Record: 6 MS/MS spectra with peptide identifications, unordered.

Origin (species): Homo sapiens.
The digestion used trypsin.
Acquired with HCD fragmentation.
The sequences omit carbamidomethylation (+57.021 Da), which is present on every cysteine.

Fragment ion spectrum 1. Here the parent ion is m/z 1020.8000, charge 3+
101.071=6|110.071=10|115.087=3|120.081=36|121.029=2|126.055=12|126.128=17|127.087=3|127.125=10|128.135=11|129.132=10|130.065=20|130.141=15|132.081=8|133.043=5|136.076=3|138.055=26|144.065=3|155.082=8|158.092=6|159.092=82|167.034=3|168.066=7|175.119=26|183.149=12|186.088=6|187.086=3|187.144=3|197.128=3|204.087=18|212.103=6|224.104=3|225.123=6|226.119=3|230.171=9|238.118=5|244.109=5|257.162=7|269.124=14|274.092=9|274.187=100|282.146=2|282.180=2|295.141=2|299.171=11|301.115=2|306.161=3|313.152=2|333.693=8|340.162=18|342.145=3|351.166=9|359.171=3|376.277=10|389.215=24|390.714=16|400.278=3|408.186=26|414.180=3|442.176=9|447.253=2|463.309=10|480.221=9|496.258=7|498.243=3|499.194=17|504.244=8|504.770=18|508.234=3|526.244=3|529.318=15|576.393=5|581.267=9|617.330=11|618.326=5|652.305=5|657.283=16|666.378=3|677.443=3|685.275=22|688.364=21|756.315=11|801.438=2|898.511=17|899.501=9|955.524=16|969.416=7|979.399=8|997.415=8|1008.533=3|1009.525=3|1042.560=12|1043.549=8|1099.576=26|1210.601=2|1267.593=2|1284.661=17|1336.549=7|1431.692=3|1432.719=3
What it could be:
1. (ac)-QLGCGWAMSAPGNAWFGQGSGPIALDDVR (confidence 90%)
Calculated mass: 3059.4018 Da
Explained peaks:
175.119	y1
274.187	y2
389.215	y3
504.244	y4
617.330	y5
688.364	y6
801.438	y7
898.511	y8
955.524	y9
1042.560	y10
1099.576	y11
1284.661	y13
158.092	y1-NH3
257.162	y2-NH3
244.109	y4-NH3++
1210.601	y12-NH3
226.119	int(APG)
269.124	int(PGN)
282.180	int(PIA)
313.152	int(SAPG)
340.162	int(APGN)
526.244	int(PGNAW)
101.071	imm(Q)
120.081	imm(F)
133.043	imm(C(cam))
159.092	imm(W)

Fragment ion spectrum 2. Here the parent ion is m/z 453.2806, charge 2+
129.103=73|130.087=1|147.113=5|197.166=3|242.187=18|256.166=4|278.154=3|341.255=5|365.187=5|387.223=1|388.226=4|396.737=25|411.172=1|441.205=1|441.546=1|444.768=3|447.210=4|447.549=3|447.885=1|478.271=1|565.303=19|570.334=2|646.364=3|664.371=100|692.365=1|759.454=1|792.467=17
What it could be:
1. IKVSLSMK (confidence 99%)
Calculated mass: 904.5416 Da
Explained peaks:
147.113	y1
278.154	y2
365.187	y3
478.271	y4
565.303	y5
664.371	y6
792.467	y7
396.737	y7++
242.187	b2
341.255	b3
129.103	y1-H2O
130.087	y1-NH3
646.364	y6-H2O
388.226	y7-NH3++
444.768	precursor-NH3++
387.223	int(VSLS)

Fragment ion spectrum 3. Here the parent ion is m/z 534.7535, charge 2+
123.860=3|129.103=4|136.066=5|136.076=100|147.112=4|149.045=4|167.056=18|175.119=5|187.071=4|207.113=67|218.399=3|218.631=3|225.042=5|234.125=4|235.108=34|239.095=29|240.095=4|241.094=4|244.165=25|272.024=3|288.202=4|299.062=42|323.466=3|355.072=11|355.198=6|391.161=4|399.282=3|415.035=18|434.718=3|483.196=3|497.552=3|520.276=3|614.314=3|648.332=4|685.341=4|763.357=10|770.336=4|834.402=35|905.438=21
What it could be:
1. YAADQFEPK (confidence 99%)
Calculated mass: 1067.4924 Da
Explained peaks:
147.112	y1
244.165	y2
520.276	y4
648.332	y5
763.357	y6
834.402	y7
905.438	y8
235.108	b2
129.103	y1-H2O
355.198	y3-H2O
207.113	a2
187.071	int(AD)
391.161	int(DQF)
136.076	imm(Y)

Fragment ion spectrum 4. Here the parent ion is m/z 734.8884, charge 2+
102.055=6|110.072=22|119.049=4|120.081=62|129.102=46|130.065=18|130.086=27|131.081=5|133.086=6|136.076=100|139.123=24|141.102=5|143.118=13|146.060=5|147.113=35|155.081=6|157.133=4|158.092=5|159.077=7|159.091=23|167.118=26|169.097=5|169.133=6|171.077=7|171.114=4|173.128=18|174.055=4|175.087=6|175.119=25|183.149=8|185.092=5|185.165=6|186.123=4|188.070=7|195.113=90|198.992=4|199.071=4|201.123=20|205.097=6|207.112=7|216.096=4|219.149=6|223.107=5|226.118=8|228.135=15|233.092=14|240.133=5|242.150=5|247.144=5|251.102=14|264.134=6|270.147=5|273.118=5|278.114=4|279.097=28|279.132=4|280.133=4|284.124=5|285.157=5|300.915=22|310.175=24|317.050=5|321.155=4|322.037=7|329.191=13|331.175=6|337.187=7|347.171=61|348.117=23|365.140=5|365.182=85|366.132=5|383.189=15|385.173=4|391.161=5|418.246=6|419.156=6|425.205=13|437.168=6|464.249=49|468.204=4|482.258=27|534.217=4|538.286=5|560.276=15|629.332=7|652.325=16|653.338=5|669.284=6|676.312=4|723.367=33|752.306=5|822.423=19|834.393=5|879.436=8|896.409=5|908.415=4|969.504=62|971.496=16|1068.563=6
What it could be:
1. (ac)-LGSTVFVANLDYK (confidence 99%)
Calculated mass: 1467.7609 Da
Explained peaks:
147.113	y1
310.175	y2
425.205	y3
538.286	y4
652.325	y5
723.367	y6
969.504	y8
1068.563	y9
129.102	y1-H2O
130.086	y1-NH3
195.113	b2-H2O
383.189	b4-H2O
482.258	b5-H2O
629.332	b6-H2O
285.157	int(VAN)
120.081	imm(F)
136.076	imm(Y)

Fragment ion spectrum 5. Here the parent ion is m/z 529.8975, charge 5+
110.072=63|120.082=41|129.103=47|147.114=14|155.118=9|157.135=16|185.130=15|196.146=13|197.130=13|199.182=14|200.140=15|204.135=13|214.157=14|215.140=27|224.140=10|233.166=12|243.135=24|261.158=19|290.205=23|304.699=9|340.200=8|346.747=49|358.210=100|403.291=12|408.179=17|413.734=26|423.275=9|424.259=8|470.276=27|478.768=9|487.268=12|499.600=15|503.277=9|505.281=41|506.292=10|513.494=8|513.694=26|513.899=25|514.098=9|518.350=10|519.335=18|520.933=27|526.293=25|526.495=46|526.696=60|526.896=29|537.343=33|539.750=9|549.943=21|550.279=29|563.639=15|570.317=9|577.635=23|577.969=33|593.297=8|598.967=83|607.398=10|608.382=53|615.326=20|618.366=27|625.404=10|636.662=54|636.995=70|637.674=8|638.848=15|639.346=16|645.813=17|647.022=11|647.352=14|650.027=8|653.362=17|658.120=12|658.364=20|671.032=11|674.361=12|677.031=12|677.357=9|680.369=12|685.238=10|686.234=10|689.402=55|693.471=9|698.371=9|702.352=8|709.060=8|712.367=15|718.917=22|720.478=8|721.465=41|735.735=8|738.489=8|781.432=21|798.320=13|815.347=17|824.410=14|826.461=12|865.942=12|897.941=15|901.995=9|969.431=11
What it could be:
1. QLAKLAIIFSHM(ox)HAELHALFPGGK (confidence 99%)
Calculated mass: 2644.4312 Da
Explained peaks:
147.114	y1
204.135	y2
261.158	y3
358.210	y4
505.281	y5
618.366	y6
689.402	y7
826.461	y8
413.734	y8++
470.276	y9++
570.317	y11++
638.848	y12++
712.367	y13++
520.933	y14+++
824.410	y15++
549.943	y15+++
897.941	y16++
598.967	y16+++
636.662	y17+++
674.361	y18+++
735.735	y20+++
625.404	b6
738.489	b7
129.103	y1-H2O
340.200	y4-H2O
680.369	y13-CH4SO++
865.942	y16-CH4SO++
224.140	b2-H2O
423.275	b4-H2O
424.259	b4-NH3
537.343	b5-NH3
607.398	b6-H2O
608.382	b6-NH3
720.478	b7-H2O
721.465	b7-NH3
901.995	b16-NH3++
214.157	a2
526.293	precursor-H2O^5
526.495	precursor-NH3^5
157.135	int(LA-CO)
185.130	int(LA)
200.140	int(AK)
215.140	int(EL-CO)
243.135	int(EL)
110.072	imm(H)
120.082	imm(F)
526.696	precursor-NH3^5 isotope
526.896	precursor-NH3^5 2nd isotope
550.279	y15+++ isotope
636.995	y17+++ isotope
639.346	y12++ isotope

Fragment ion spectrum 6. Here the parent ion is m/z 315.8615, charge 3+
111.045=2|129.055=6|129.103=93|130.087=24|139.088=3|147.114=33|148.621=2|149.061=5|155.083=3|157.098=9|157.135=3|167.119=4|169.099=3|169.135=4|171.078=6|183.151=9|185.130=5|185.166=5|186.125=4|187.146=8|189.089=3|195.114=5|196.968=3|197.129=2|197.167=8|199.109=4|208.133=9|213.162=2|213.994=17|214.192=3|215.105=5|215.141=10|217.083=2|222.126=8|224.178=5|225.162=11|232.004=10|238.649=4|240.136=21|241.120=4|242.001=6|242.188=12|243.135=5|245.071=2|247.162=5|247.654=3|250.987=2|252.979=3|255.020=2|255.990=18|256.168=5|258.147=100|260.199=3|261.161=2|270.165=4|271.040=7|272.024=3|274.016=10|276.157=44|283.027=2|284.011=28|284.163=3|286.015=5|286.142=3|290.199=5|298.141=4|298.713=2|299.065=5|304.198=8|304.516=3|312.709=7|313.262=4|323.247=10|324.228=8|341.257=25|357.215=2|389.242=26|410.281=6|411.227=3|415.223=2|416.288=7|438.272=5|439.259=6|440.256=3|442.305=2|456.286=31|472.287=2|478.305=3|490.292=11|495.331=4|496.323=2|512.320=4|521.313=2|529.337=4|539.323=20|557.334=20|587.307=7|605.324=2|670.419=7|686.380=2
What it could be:
1. KLVDTIEK (confidence 99%)
Calculated mass: 944.5542 Da
Explained peaks:
147.114	y1
276.157	y2
389.242	y3
490.292	y4
605.324	y5
242.188	b2
341.257	b3
456.286	b4
557.334	b5
670.419	b6
129.103	y1-H2O
130.087	y1-NH3
258.147	y2-H2O
587.307	y5-H2O
686.380	y6-H2O
224.178	b2-H2O
225.162	b2-NH3
323.247	b3-H2O
324.228	b3-NH3
438.272	b4-H2O
439.259	b4-NH3
539.323	b5-H2O
270.165	b5-H2O++
214.192	a2
313.262	a3
529.337	a5
185.166	int(LV-CO)
187.146	int(TI-CO)
189.089	int(DT-CO)
197.129	int(TI-H2O)
213.162	int(LV)
215.105	int(VD)
215.141	int(TI)
217.083	int(DT)
243.135	int(IE)